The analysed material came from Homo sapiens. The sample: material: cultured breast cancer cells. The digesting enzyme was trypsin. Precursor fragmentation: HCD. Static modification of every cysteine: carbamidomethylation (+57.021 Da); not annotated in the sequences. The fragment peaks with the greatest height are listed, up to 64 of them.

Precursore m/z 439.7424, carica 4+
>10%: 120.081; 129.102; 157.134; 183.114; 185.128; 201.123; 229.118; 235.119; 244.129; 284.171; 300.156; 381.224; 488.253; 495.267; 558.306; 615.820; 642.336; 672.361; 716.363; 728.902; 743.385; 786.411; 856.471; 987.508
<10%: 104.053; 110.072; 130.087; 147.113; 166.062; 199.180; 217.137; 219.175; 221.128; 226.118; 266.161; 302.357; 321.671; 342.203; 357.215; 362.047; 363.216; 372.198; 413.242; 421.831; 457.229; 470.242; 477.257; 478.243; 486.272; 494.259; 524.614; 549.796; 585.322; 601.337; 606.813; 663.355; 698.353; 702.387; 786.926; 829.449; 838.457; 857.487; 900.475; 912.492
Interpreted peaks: 201.123 is LD-CO internal, 157.134 is a2, 672.361 is y11++, 381.224 is y3, 229.118 is LD internal, 743.385 is y6, 120.081 is Imm-F, 129.102 is y1-H2O, 642.336 is y5, 856.471 is y7, 987.508 is y8, 558.306 is y9++, 185.128 is b2, 615.820 is y10++, 284.171 is y2, 728.902 is y12++, 235.119 is PH internal, 488.253 is LDKM internal, 786.411 is y13++, 495.267 is y4, 244.129 is DK internal, 300.156 is b3, 147.113 is y1, 266.161 is y2-H2O, 663.355 is y11-H2O++, 363.216 is y3-H2O, 342.203 is LDL internal, 478.243 is y4-NH3, 110.072 is Imm-H, 372.198 is y6++, 357.215 is LDK internal, 130.087 is y1-NH3, 486.272 is y12+++, 477.257 is y4-H2O, 104.053 is Imm-M, 524.614 is y13+++, 457.229 is DLLD internal, 606.813 is y10-H2O++, 413.242 is b4, 321.671 is y5++, 494.259 is y8++, 838.457 is y7-H2O, 549.796 is y9-NH3++
Likeliest peptide: ALDLLDKMLTFNPHK (near certain)
Molecular formula: C80H130N20O22S | Calculated monoisotopic mass: 1754.9389 Da | Cleavages seen: 13 of 14 | Protein: Mitogen-activated protein kinase 1 (MAPK1, P28482) | Position in protein: 286-300